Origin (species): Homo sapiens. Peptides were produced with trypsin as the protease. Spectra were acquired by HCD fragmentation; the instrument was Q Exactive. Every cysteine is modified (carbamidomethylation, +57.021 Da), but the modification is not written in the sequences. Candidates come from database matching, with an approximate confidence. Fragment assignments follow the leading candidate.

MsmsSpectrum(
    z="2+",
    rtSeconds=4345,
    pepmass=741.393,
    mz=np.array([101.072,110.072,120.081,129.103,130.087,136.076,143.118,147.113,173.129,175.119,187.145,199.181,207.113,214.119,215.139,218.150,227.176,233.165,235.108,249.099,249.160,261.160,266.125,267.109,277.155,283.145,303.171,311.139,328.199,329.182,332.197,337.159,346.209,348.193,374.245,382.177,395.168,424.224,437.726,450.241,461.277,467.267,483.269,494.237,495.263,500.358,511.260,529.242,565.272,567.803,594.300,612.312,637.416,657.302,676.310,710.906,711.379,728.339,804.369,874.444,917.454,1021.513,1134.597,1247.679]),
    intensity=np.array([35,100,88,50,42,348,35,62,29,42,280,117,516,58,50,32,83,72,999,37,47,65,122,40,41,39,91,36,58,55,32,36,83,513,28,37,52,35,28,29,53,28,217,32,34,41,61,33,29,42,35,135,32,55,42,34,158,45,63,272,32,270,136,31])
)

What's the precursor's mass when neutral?
1480.771 Da = 2 × (m/z − 1.00728).

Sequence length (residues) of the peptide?
Peptide length = 12 residues.

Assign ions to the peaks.
147.11  y1
218.15  y2
346.21  y3
483.27  y4
612.31  y5
711.38  y6
874.44  y7
437.73  y7++
1021.51  y8
511.26  y8++
1134.60  y9
567.80  y9++
1247.68  y10
235.11  b2
348.19  b3
461.28  b4
129.10  y1-H2O
130.09  y1-NH3
328.20  y3-H2O
329.18  y3-NH3
594.30  y5-H2O
207.11  a2
199.18  IL-CO internal
227.18  IL internal
233.17  LF-CO internal
249.10  EH-H2O internal
249.16  YI-CO internal
261.16  LF internal
266.13  HQ internal
267.11  EH internal
277.16  YI internal
283.15  FY-CO internal
311.14  FY internal
374.25  ILF internal
395.17  EHQ internal
424.22  LFY internal
494.24  VEHQ internal
529.24  YVEH internal
101.07  immonium Q
110.07  immonium H
120.08  immonium F
136.08  immonium Y

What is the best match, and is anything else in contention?
#1 AYILFYVEHQAK: very strong

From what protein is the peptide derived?
Ubiquitin carboxyl-terminal hydrolase 3 (USP3, Q9Y6I4), residues 503 to 514.

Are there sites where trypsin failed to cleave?
Count: 0.